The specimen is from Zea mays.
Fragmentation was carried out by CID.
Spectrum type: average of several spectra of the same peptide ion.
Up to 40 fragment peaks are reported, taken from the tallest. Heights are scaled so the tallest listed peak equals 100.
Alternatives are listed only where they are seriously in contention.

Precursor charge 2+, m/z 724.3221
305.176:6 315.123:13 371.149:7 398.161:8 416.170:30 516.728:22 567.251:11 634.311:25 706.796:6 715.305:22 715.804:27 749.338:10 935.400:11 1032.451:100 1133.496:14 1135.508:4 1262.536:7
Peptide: GQETPGEDPTMTGK
Match probability: 99%
Mods: none
Calculated mass: 1446.6297 Da
Backbone bonds with an ion: 7 of 13
Order taken from the database: G1-Q2, G6-E7, P9-M11, T12-K14
Matched peaks: 305.176 y3 | 634.311 y6 | 749.338 y7 | 935.400 y9 | 1032.451 y10 | 516.728 y10++ | 1133.496 y11 | 567.251 y11++ | 1262.536 y12 | 315.123 b3 | 416.170 b4 | 398.161 b4-H2O | 715.305 precursor-H2O++ | 715.804 precursor-NH3++